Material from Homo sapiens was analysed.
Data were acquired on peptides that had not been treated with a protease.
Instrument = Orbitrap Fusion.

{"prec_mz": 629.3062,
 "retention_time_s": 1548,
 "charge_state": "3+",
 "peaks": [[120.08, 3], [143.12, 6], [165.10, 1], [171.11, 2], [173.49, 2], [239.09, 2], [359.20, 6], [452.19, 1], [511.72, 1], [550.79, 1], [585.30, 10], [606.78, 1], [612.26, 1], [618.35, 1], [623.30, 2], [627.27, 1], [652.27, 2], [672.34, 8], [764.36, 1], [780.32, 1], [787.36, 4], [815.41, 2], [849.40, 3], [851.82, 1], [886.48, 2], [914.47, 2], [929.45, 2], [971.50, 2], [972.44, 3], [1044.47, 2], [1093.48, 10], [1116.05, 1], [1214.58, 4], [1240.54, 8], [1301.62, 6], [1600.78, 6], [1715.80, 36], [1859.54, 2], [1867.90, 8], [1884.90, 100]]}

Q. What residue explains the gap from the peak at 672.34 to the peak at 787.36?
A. Between the peaks lies a gap of 115.02, matching aspartate (D), for which the residue mass is 115.03.

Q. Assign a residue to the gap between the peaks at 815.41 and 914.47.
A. Observed 99.06, residue mass 99.07, matched to valine (V).

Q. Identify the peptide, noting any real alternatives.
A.
  AVDTNRASVGQDSPEPRS (prob. 0.99)

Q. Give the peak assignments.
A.
359.20: y3
585.30: y5
672.34: y6
787.36: y7
972.44: y9
1600.78: y15
1715.80: y16
171.11: b2
815.41: b8
914.47: b9
971.50: b10
1214.58: b12
1301.62: b13
764.36: b15(2+)
606.78: y12-NH3(2+)
849.40: y16-H2O(2+)
143.12: a2
886.48: a9
623.30: prec-H2O(3+)

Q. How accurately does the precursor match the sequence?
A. Error in ppm: +2.2 (calculated m/z 629.3048).

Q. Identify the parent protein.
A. Plexin domain-containing protein 2 (PLXDC2, Q6UX71), residues 74 to 91.

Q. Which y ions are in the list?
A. y3, y5, y6, y7, y9, y15 and y16.